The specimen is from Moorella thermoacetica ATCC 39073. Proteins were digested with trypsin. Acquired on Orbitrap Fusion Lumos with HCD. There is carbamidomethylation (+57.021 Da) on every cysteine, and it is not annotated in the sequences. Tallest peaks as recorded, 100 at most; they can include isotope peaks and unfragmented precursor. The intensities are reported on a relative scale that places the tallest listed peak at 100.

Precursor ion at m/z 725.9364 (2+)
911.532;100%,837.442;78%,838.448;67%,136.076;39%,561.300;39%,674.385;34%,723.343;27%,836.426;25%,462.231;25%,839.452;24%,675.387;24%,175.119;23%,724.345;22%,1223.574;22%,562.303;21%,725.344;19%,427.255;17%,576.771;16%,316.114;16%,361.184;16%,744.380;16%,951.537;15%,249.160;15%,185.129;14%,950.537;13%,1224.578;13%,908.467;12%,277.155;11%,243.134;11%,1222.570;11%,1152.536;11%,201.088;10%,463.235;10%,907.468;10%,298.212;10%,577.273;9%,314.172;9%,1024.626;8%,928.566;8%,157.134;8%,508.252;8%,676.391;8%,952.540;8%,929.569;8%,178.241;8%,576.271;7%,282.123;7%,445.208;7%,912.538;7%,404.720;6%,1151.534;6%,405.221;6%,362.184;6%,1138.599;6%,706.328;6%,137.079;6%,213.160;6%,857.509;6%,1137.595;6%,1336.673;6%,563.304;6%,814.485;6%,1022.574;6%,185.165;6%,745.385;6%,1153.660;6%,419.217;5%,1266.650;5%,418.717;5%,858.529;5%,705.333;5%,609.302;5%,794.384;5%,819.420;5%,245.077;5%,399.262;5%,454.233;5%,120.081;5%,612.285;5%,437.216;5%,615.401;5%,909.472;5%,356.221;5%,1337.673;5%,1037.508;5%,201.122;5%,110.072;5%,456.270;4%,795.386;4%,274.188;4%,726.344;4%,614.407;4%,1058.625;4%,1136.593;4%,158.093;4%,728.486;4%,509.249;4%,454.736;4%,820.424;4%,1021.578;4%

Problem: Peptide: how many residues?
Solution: The peptide has 14 residues.

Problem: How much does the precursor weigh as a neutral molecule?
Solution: 1449.858 Da, found by subtracting 1.00728 from the m/z and multiplying the difference by 2.

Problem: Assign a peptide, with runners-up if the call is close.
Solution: LALEIPGAGLLEVR, 99%

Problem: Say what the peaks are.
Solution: y1 (175.119), y2 (274.188), y8 (814.485), y9 (911.532), y9²⁺ (456.270), y10 (1024.626), y11 (1153.660), b2 (185.129), b3 (298.212), b4 (427.255), y1-NH3 (158.093), a2 (157.134), a4 (399.262), int ALE (314.172), int LEI (356.221), y9 13C (912.538)
Probable co-eluting peptide: IADHATNIAEDAIYLVTGER/3 at m/z 724.70, with y3 (361.184), b4 (437.216), y4 (462.231), b5 (508.252), y5 (561.300), b6 (609.302), y6 (674.385), b7 (723.343), b8 (836.426), b9 (907.468), y8 (950.537), y10 (1136.593), b11 (1151.534), b12 (1222.570), y12 (1336.673)